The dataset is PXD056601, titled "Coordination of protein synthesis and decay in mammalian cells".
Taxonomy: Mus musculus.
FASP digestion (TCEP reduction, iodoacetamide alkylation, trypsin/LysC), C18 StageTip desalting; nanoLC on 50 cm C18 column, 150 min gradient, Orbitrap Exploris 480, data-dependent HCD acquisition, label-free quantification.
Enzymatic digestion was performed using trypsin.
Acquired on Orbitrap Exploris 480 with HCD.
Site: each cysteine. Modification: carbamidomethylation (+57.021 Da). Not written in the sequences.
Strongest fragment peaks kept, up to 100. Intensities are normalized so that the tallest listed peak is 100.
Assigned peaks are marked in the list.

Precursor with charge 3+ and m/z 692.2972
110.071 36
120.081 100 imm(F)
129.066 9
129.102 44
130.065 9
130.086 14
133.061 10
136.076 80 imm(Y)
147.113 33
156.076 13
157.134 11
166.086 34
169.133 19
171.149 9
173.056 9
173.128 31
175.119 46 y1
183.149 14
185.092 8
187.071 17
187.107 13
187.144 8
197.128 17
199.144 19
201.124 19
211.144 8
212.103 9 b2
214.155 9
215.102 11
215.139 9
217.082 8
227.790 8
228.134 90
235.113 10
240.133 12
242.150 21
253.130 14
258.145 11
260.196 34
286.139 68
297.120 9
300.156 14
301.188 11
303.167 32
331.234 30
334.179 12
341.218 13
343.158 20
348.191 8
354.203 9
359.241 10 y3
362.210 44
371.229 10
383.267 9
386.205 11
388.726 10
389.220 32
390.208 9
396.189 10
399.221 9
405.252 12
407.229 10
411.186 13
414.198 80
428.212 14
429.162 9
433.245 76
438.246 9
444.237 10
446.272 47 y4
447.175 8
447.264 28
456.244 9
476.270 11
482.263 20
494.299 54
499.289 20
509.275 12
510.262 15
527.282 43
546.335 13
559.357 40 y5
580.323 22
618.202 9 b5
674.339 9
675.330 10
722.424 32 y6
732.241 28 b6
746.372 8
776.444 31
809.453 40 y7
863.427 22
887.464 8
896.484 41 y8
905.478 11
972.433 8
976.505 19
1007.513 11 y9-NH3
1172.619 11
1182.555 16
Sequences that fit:
  NPMCDNFGDQSSYISAIR 90%
Mods: only the fixed ones; Formula: C86H131N25O31S2; Mass error: -9.0 ppm; Explained intensity: 23%; Bonds covered: 10 of 17; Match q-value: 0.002; Source protein: Nuclear RNA export factor 1 (Nxf1, Q99JX7); Protein positions: 324-341